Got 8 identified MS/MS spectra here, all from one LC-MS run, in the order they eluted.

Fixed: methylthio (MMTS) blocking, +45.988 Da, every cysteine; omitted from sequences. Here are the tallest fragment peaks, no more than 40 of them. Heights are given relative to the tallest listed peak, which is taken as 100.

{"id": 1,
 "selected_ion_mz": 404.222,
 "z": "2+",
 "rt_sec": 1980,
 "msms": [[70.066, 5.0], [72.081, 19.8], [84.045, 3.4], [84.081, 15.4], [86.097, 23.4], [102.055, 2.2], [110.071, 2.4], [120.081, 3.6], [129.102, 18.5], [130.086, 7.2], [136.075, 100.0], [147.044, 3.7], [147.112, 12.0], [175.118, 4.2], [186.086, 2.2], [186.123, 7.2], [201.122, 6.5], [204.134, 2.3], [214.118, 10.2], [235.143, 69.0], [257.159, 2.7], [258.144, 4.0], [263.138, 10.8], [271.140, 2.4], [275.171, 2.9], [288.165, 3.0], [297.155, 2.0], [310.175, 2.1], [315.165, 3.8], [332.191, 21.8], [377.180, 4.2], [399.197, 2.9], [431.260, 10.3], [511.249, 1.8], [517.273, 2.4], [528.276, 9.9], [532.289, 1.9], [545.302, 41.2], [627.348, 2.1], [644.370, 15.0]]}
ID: YVNVGQK
Match confidence: confident, 99%
Residues the ladder does not order: none
Ions assigned: 136.08: imm. Y, 235.14: a2, 545.30: y5, 332.19: y3, 72.08: imm. V, 129.10: y1-H2O, 84.08: imm. K-NH3, 644.37: y6, 147.11: y1, 263.14: b2, 431.26: y4, 214.12: internal VN, 528.28: y5-NH3, 130.09: y1-NH3, 186.12: internal VN-CO, 377.18: b3, 258.14: y2-NH3, 315.17: y3-NH3, 84.05: imm. Q-NH3, 399.20: internal NVGQ, 275.17: y2, 257.16: y2-H2O, 271.14: internal NVG, 186.09: internal GQ, 627.35: y6-NH3

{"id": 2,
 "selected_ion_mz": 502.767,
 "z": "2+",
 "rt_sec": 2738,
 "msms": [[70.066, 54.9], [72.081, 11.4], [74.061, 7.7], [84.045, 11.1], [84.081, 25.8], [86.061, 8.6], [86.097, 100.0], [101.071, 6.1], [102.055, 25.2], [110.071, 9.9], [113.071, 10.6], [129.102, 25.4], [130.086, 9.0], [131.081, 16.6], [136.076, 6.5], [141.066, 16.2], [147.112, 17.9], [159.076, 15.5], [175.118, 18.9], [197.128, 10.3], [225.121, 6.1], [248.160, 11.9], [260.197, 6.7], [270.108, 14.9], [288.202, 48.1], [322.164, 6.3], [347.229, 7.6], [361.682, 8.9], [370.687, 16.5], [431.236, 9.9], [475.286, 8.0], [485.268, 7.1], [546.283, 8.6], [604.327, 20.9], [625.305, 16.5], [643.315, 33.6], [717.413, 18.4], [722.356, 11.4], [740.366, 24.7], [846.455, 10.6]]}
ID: GTEIEQVTK
Match confidence: confident, 99%
Residues the ladder does not order: G1-T2
Ions assigned: 86.10: imm. L/I, 84.08: imm. K-NH3, 129.10: y1-H2O, 102.06: imm. E, 604.33: y5, 717.41: y6, 147.11: y1, 131.08: a2, 141.07: b2-H2O, 159.08: b2, 270.11: b3-H2O, 248.16: y2, 72.08: imm. V, 84.05: imm. E-H2O, 846.46: y7, 130.09: y1-NH3, 475.29: y4, 74.06: imm. T, 347.23: y3, 101.07: imm. Q

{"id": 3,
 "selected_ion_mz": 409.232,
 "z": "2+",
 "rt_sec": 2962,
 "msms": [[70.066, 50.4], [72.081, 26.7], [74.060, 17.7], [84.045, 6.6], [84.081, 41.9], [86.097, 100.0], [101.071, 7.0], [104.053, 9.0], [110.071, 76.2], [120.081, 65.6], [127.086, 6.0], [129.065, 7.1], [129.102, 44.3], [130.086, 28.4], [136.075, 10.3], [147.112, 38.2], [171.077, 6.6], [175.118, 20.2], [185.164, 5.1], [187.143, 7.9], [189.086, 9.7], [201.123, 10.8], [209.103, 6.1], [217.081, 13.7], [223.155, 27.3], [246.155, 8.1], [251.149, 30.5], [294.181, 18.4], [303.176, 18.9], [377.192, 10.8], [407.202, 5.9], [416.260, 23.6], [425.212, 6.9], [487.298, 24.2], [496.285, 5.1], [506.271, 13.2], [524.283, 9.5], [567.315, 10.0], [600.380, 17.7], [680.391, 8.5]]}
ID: HLSSVFK
Match confidence: confident, 99%
Residues the ladder does not order: none
Ions assigned: 86.10: imm. L/I, 110.07: imm. H, 120.08: imm. F, 129.10: y1-H2O, 84.08: imm. K-NH3, 147.11: y1, 251.15: b2, 130.09: y1-NH3, 223.16: a2, 72.08: imm. V, 294.18: y2, 506.27: b5-H2O, 201.12: internal LS, 567.32: y5, 524.28: b5, 680.39: y6, 425.21: b4, 407.20: b4-H2O, 496.29: a5

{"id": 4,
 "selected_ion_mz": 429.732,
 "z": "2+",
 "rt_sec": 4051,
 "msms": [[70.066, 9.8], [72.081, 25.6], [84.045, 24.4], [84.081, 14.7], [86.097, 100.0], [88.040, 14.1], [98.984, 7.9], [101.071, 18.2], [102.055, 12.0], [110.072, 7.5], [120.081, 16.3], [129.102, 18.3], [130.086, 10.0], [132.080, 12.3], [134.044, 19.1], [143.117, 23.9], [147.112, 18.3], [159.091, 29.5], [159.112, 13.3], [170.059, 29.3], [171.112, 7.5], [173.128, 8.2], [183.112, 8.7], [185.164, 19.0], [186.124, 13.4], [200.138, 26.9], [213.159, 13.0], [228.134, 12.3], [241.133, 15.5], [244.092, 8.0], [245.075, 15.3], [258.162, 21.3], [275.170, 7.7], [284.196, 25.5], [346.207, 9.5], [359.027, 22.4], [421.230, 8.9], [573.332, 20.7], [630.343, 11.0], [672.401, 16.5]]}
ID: LVAIAEQD
Match confidence: fairly confident, 85%
Residues the ladder does not order: L1-V2, I4-Q7
Ions assigned: 86.10: imm. L/I, 72.08: imm. V, 284.20: b3, 84.05: imm. E-H2O, 134.04: y1, 185.16: a2, 101.07: imm. Q, 245.08: y2-NH3, 88.04: imm. D, 213.16: b2, 102.06: imm. E, 244.09: y2-H2O

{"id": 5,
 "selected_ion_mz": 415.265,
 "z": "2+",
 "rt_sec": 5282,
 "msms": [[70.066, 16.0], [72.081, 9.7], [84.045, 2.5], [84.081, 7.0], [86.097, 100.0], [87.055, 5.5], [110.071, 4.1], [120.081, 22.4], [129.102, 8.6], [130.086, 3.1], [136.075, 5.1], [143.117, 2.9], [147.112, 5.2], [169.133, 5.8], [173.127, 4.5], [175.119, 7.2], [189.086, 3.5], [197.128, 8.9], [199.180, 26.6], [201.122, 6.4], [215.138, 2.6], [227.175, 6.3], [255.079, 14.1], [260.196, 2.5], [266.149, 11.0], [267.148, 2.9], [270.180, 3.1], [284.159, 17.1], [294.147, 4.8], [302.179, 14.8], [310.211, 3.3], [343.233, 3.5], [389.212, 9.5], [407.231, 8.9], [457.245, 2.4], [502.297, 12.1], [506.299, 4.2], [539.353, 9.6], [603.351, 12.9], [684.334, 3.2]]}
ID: LLPVLM[Oxidation]K
Match confidence: confident, 99%
Residues the ladder does not order: none
Ions assigned: 86.10: imm. L/I, 199.18: a2, 70.07: imm. P, 302.18: y5++, 603.35: y5, 72.08: imm. V, 539.35: y5-CH4SO, 407.23: y3, 197.13: internal PV, 129.10: y1-H2O, 84.08: imm. K-NH3, 227.18: b2, 169.13: internal PV-CO, 147.11: y1, 294.15: y2, 506.30: y4, 343.23: y3-CH4SO, 310.21: internal LPV, 270.18: y5-CH4SO++, 130.09: y1-NH3, 457.25: internal PVLM[Oxidation]

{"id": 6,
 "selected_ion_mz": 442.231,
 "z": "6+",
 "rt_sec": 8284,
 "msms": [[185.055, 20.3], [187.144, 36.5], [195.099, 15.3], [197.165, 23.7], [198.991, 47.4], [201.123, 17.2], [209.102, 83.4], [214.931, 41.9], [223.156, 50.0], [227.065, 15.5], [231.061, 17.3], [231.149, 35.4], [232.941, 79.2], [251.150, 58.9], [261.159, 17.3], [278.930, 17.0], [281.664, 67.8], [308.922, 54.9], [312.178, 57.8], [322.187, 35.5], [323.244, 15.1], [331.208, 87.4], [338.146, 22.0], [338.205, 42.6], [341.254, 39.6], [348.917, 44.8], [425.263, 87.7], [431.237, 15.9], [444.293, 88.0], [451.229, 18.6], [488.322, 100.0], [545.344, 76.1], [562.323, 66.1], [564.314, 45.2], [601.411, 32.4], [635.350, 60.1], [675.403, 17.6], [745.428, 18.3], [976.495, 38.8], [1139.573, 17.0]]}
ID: KVLFLEDDDLAHIYDGELHIHR
Match confidence: fairly confident, 90%
Residues the ladder does not order: K1-L3, E6-Y14, G16-E17, H21-R22
Ions assigned: 488.32: b4, 425.26: y3, 281.66: y4++, 562.32: y4, 312.18: y2, 338.21: y5++, 341.25: b3, 976.50: y8, 322.19: internal LAH, 601.41: b5, 675.40: y5, 431.24: y7++, 323.24: b3-H2O

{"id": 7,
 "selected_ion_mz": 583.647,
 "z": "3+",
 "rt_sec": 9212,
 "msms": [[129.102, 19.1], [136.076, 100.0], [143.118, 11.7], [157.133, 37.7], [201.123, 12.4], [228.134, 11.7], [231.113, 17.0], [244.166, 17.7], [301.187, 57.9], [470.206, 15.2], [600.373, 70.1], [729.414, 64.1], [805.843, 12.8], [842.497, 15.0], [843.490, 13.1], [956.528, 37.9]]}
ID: LASMLNYNLESLVGPK
Match confidence: fairly confident, 90%
Residues the ladder does not order: L1-N8, S11-V13, P15-K16
Ions assigned: 136.08: imm. Y, 600.37: y6, 729.41: y7, 301.19: y3, 157.13: a2, 129.10: y1-H2O, 244.17: y2, 842.50: y8, 201.12: internal SL, 228.13: internal LN

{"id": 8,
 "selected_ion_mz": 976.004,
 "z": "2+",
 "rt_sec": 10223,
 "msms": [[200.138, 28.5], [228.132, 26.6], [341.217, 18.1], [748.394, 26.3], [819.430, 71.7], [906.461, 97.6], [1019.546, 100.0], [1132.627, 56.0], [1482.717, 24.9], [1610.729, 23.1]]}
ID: NILESCLLLSASTLGNTR
Match confidence: fairly confident, 90%
Residues the ladder does not order: N1-I2, E4-L7, S12-R18
Ions assigned: 1019.55: y10, 906.46: y9, 819.43: y8, 1132.63: y11, 200.14: a2, 228.13: b2, 748.39: y7, 341.22: b3

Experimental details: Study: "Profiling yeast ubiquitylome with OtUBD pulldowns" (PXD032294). Material from Saccharomyces cerevisiae was analysed. Cleaved with trypsin. Acquisition instrument: Q Exactive.